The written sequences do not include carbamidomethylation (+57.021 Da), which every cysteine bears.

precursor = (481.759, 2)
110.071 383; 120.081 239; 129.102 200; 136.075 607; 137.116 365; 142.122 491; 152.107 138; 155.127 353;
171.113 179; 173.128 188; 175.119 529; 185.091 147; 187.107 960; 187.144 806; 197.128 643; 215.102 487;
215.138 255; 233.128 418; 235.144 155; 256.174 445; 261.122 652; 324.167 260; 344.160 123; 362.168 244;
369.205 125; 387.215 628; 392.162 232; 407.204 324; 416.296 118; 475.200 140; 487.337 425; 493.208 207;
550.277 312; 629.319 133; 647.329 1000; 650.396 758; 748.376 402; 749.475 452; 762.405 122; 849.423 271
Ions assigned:
mz,ion
155.13,y1 +K(+8)
256.17,y2 +T
387.22,y3 +M
550.28,y4 +Y
647.33,y5 +P
324.17,y5++
748.38,y6 +T
849.42,y7 +T
215.14,b2 +IT
137.12,y1-H2O
369.21,y3-H2O
629.32,y5-H2O
197.13,b2-H2O
187.14,a2
233.13,PY-CO internal
261.12,PY internal
344.16,TPY-H2O internal
362.17,TPY internal
392.16,PYM internal
493.21,TPYM internal
136.08,imm(Y)
Candidate sequences:
* ITTPYMTK(+8) | 0.99
Molecular formula: C37[13C]6H71N7[15N]2O13S
Bond coverage: 7 of 7
Order not fixed by the main ion series: none

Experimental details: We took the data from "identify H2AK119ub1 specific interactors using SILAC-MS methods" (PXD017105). The sample was taken from Homo sapiens. Recorded for this sample: strain: HEK293T; material: nuclear extract pull-down; extract: mononucleosome pull-down, in-gel digest; bait: H2AK119ub1 mononucleosome and unmodified H2A mononucleosome mixed. The sample was digested using trypsin. Setup: Q Exactive, HCD.